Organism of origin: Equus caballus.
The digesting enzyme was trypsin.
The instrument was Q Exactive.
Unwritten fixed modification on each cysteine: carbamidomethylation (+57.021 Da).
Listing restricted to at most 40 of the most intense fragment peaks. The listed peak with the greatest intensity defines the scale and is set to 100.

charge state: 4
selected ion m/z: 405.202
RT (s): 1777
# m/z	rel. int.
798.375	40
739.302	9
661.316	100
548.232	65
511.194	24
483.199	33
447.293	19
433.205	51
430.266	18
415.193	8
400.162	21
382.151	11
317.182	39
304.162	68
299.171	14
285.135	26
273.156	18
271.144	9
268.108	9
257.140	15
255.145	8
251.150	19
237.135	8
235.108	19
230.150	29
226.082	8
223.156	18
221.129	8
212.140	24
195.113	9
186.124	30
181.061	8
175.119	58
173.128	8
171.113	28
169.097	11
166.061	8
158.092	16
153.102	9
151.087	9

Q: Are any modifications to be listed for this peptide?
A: No.

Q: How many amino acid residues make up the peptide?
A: Residues: 13.

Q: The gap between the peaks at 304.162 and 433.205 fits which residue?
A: It works out to 129.043, which fits glutamate (E) (residue mass 129.043).

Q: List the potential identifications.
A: {"KTSLQDFHLDEER": 0.99}

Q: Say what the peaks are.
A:
* 175.119 = y1
* 304.162 = y2
* 433.205 = y3
* 548.232 = y4
* 661.316 = y5
* 798.375 = y6
* 230.150 = b2
* 317.182 = b3
* 430.266 = b4
* 158.092 = y1-NH3
* 415.193 = y3-H2O
* 212.140 = b2-H2O
* 299.171 = b3-H2O
* 223.156 = internal HL-CO
* 251.150 = internal HL
* 257.140 = internal FH-CO
* 285.135 = internal FH
* 400.162 = internal DFH

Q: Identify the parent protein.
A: Serpin family F member 1 (SERPINF1, A0A9L0TIY3), residues 234 to 246; it is shared, with other genes numbering 1.

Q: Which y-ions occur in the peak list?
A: y1, y2, y3, y4, y5 and y6.

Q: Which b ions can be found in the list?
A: b2, b3 and b4.

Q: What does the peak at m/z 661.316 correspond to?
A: That peak, m/z 661.316, is y5: the last 5 residues (LDEER), charge 1+.